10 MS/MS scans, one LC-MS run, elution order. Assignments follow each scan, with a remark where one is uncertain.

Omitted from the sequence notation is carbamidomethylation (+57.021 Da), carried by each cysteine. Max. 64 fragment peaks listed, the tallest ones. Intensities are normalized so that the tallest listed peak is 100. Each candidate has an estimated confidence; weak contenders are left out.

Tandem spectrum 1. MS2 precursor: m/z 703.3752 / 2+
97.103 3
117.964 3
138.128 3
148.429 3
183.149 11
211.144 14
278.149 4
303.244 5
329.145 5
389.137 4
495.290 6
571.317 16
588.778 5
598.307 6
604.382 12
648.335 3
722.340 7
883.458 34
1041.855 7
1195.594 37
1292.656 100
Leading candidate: LPPTNPTNPQQAK (prob. 85%); or something unlisted (prob. 15%)
Explained intensity: 75%; Cleavages seen: 4 of 12; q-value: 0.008; Precursor neutral mass: 1404.736 Da
Annotated peaks: y12 (1292.656) | y11 (1195.594) | y8 (883.458) | y5 (571.317) | b2 (211.144) | a2 (183.149) | y11²⁺ (598.307)

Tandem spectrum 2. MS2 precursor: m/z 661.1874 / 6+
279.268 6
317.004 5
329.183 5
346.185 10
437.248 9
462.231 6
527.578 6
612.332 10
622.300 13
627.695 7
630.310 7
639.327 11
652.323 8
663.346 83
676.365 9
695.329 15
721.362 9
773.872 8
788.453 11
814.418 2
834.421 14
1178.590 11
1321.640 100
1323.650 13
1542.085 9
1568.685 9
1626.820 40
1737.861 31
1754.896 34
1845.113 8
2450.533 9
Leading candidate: unassigned
Precursor neutral mass: 3961.081 Da

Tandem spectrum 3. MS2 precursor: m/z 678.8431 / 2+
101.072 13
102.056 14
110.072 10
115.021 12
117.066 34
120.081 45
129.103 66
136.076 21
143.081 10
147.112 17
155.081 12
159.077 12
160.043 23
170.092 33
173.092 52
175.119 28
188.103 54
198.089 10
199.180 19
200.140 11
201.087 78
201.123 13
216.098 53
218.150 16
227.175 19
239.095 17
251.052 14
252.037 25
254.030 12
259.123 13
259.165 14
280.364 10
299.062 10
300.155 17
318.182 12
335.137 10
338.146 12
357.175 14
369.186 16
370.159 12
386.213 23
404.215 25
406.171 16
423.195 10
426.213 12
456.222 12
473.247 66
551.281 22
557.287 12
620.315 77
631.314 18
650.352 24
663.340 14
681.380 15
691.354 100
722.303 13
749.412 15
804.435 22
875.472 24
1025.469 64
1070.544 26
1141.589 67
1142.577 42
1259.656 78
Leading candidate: none found
Precursor neutral mass: 1355.672 Da

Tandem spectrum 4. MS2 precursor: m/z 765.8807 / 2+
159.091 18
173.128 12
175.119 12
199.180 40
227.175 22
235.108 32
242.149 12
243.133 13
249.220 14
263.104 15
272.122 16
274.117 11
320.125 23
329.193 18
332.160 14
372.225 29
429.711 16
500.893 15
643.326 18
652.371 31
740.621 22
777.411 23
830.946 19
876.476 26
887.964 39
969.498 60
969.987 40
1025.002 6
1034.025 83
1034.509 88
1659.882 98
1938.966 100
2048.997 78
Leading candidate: DFGYTAVIMGTIDK (prob. 65%); or something unlisted (prob. 35%)
Precursor neutral mass: 1529.747 Da
Annotated peaks: a2 (235.108) | y8 (876.476) | b3 (320.125) | y7 (777.411) | b2 (263.104)

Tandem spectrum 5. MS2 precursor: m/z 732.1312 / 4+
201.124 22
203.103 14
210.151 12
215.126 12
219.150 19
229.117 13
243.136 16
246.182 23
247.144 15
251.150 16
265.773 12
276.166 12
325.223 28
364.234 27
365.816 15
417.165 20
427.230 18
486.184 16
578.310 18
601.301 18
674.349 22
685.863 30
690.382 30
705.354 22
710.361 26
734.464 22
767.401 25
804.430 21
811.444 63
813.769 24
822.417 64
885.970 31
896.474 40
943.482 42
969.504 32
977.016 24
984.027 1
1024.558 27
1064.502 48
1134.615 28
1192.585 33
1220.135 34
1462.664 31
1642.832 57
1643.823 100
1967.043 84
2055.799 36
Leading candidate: not identified
Precursor neutral mass: 2924.496 Da

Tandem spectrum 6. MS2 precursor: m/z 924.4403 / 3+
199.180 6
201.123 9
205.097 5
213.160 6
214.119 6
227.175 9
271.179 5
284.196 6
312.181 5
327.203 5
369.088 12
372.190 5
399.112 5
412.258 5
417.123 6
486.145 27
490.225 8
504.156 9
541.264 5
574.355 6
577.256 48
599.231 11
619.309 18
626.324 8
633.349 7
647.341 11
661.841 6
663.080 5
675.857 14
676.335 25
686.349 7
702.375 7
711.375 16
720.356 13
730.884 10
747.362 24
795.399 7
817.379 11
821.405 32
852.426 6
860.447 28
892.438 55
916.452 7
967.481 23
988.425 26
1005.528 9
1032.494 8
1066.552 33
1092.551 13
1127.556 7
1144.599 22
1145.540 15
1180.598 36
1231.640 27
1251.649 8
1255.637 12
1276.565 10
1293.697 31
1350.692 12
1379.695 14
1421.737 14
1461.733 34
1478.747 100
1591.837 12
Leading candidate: LVGGVFSSVASNYDVMNDVMSMGVHR (prob. 90%)
Explained intensity: 7%; Cleavages seen: 8 of 25; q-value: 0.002; Precursor neutral mass: 2770.299 Da
Annotated peaks: y10 (1145.540) | y7 (817.379) | y11 (1276.565) | y6 (686.349) | y8 (916.452) | b2 (213.160) | y2 (312.181) | b4 (327.203)
Looks chimeric with: FGIYEFLKEQYMESIATTGGTEQK (3+, m/z 924.11): b2 (205.097) | y6 (619.309) | y7 (720.356) | y8 (821.405) | y9 (892.438) | y10 (1005.528) | y11 (1092.551) | b10 (1255.637)

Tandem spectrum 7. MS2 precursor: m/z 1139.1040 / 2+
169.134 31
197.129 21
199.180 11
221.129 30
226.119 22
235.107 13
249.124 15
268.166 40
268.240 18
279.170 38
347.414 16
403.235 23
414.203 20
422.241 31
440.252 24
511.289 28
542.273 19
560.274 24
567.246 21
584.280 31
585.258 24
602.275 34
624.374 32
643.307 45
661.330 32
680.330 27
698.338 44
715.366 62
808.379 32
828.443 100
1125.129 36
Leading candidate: IISTEGNIPQTLAPVAYETFI (prob. 60%); or something unlisted (prob. 40%)
Precursor neutral mass: 2276.193 Da
Annotated peaks: b8 (828.443) | b7 (715.366) | b7-NH3 (698.338) | int APV (268.166) | y2 (279.170) | int PQTLA (511.289) | int IPQT (440.252) | int PVAYE (560.274) | a2 (199.180)

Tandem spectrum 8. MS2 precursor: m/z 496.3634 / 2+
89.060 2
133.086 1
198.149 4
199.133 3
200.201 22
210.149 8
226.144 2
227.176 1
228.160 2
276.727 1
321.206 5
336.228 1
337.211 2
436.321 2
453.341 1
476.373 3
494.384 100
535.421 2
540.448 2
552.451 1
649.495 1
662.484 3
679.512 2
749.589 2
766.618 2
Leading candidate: no confident match
Precursor neutral mass: 990.712 Da

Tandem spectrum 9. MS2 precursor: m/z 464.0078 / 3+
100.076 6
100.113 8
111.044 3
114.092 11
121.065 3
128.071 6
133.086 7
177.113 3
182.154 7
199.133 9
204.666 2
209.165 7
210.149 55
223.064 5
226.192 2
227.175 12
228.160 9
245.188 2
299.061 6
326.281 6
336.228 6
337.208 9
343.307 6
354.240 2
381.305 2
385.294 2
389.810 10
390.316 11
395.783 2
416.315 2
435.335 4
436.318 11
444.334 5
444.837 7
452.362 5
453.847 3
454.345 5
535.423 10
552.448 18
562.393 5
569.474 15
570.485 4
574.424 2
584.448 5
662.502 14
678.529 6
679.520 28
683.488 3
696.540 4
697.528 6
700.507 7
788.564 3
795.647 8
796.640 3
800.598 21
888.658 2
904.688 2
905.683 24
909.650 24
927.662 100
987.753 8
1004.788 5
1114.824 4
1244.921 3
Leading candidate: not identified
Precursor neutral mass: 1389.002 Da

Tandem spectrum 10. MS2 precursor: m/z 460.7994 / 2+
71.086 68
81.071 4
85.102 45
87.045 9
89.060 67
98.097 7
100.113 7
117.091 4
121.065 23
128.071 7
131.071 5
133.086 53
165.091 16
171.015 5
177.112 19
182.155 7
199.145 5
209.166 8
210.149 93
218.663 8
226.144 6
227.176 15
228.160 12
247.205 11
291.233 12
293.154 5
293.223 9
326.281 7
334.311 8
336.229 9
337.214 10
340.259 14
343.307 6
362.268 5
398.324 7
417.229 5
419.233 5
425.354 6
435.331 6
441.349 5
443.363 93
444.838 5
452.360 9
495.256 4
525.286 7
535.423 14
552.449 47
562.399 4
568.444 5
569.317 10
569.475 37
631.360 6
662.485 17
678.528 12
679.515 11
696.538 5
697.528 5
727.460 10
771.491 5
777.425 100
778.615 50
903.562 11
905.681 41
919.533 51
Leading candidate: no confident match
Precursor neutral mass: 919.584 Da

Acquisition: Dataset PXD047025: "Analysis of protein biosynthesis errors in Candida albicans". Source organism: Candida albicans. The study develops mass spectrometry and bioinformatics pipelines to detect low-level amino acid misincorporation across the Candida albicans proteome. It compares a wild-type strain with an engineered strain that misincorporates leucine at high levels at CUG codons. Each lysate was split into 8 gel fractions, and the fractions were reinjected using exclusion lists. Proteins were subjected to digestion with trypsin. Instrument = Q Exactive.